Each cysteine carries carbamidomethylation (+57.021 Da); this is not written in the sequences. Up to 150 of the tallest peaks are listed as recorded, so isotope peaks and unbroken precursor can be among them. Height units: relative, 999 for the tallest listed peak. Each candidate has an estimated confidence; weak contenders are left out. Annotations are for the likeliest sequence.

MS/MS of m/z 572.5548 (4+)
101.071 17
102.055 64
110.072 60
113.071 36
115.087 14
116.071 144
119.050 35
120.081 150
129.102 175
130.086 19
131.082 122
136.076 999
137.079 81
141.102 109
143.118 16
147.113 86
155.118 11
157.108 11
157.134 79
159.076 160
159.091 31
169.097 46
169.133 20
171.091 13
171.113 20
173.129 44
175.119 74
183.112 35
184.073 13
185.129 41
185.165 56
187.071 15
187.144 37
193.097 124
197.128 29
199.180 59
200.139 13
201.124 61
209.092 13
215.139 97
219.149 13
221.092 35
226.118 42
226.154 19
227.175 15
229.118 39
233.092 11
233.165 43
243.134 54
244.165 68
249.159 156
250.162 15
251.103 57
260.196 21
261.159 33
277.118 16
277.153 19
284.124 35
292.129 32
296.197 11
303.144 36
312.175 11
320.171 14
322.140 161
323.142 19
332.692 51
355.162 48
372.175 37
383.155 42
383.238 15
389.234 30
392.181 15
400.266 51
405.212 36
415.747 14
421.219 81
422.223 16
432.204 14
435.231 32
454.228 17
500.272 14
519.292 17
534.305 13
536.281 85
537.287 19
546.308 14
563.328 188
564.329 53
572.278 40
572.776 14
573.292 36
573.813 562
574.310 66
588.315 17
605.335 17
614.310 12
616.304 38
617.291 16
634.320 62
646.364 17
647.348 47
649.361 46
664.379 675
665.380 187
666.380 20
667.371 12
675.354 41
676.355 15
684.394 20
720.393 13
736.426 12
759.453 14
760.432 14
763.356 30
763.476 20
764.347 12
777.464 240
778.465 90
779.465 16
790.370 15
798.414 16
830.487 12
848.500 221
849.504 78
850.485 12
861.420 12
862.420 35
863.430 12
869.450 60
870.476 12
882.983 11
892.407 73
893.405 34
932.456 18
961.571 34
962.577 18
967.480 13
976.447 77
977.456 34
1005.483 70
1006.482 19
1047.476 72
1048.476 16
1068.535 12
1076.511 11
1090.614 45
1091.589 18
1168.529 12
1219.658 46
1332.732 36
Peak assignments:
147.113,y1 +K
244.165,y2 +P
400.266,y3 +R
563.328,y4 +Y
664.379,y5 +T
332.692,y5^2
777.464,y6 +I
389.234,y6^2
848.500,y7 +A
961.571,y8 +L
1090.614,y9 +E
1219.658,y10 +E
1332.732,y11 +L
159.076,b2 +TG
322.140,b3 +Y
435.231,b4 +I
1068.535,b9
129.102,y1-H2O
130.086,y1-NH3
226.154,y2-H2O
383.238,y3-NH3
546.308,y4-NH3
646.364,y5-H2O
647.348,y5-NH3
759.453,y6-H2O
760.432,y6-NH3
830.487,y7-H2O
415.747,y7-H2O^2
131.082,a2
157.134,int(LA-CO)
185.129,int(LA)
187.144,int(IT-CO)
193.097,int(GY-CO)
197.128,int(IT-H2O)
201.124,int(ID-CO)
215.139,int(IT)
221.092,int(GY)
229.118,int(ID)
243.134,int(LE)
249.159,int(YI-CO)
277.153,int(YI)
320.171,int(YR)
372.175,int(LEE)
392.181,int(YID)
421.219,int(TYR)
500.272,int(KLEE)
519.292,int(YNKL)
534.305,int(ITYR)
102.055,immonium E
136.076,immonium Y
137.079,immonium Y iso1
250.162,int(YI-CO) iso1
323.142,b3 iso1
422.223,int(TYR) iso1
564.329,y4 iso1
665.380,y5 iso1
666.380,y5 iso2
778.465,y6 iso1
779.465,y6 iso2
849.504,y7 iso1
962.577,y8 iso1
Call: TGYIDYNKLEELAITYRPK
Confidence in the match: 0.99
PTMs: none; Chemical formula: C105H163N25O32; Calculated monoisotopic mass: 2286.1896 Da; Bond coverage: 14 of 18; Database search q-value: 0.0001; Protein: Putative serine hydroxymethyltransferase, mitochondrial (cbs-2, Q7S5N8); Position in protein: 226-244; Taxon: Neurospora crassa

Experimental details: Biological source: Neurospora crassa. Sample conditions: strain: FGSC 2489; genotype: wild type; medium: Vogel's salts, pre-grown on 2% sucrose; treatment: glucomannodextrins; dose: 2 mM; time: 2 minute. Digest: trypsin. MS instrument: Q Exactive.